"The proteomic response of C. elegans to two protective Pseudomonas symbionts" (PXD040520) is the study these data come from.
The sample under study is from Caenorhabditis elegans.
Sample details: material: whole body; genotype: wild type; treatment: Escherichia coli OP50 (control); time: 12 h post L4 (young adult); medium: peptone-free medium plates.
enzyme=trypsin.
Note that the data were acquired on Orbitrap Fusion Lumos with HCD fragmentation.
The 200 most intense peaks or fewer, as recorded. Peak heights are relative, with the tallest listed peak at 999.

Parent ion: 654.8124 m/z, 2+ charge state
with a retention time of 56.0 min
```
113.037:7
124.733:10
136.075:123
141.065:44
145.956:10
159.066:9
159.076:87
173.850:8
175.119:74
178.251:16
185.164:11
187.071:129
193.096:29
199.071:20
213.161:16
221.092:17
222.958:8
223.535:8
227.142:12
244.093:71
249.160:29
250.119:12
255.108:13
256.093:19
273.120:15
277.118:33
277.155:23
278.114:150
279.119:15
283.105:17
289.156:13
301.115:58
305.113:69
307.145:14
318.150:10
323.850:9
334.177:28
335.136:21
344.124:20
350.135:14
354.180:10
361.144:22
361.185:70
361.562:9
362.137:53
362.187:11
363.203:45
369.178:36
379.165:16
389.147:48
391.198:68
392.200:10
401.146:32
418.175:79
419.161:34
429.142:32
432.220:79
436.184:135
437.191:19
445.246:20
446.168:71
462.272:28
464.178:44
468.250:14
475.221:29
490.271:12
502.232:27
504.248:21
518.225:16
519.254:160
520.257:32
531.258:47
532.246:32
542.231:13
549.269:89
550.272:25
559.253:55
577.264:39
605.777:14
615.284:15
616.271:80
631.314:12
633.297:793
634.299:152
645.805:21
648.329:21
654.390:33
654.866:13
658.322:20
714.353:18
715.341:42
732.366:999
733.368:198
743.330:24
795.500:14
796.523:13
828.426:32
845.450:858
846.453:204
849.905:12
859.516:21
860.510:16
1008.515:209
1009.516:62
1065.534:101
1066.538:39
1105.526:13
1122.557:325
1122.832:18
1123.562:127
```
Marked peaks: 175.119 is y1 +R; 361.185 is y3 +GE; 432.220 is y4 +A; 519.254 is y5 +S; 633.297 is y6 +N; 732.366 is y7 +V; 845.450 is y8 +L; 1008.515 is y9 +Y; 1065.534 is y10 +G; 1122.557 is y11 +G; 187.071 is b2 +GE; 244.093 is b3 +G; 301.115 is b4 +G; 464.178 is b5 +Y; 577.264 is b6 +L; 502.232 is y5-NH3; 615.284 is y6-H2O; 616.271 is y6-NH3; 714.353 is y7-H2O; 715.341 is y7-NH3; 828.426 is y8-NH3; 1105.526 is y11-NH3; 283.105 is b4-H2O; 446.168 is b5-H2O; 559.253 is b6-H2O; 658.322 is b7-H2O; 159.076 is a2; 273.120 is a4; 436.184 is a5; 549.269 is a6; 645.805 is precursor-H2O++; 185.164 is internal LV-CO; 193.096 is internal GY-CO; 213.161 is internal LV; 221.092 is internal GY; 249.160 is internal YL-CO; 277.155 is internal YL; 278.114 is internal GGY; 334.177 is internal GYL; 391.198 is internal GGYL; 136.075 is Imm-Y; 279.119 is internal GGY 13C; 362.187 is y3 13C; 392.200 is internal GGYL 13C; 437.191 is a5 13C; 520.257 is y5 13C; 550.272 is a6 13C; 634.299 is y6 13C; 733.368 is y7 13C; 846.453 is y8 13C; 1009.516 is y9 13C; 1066.538 is y10 13C; 1123.562 is y11 13C
Peptide: GEGGYLVNSAGER (very strong, 99%)
PTMs: none; Theoretical neutral mass: 1307.6106 Da; Share of listed intensity explained: 83%; Cleavages seen: 10 of 12; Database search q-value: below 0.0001; Residues whose order the peaks leave open: G1-E2, G11-E12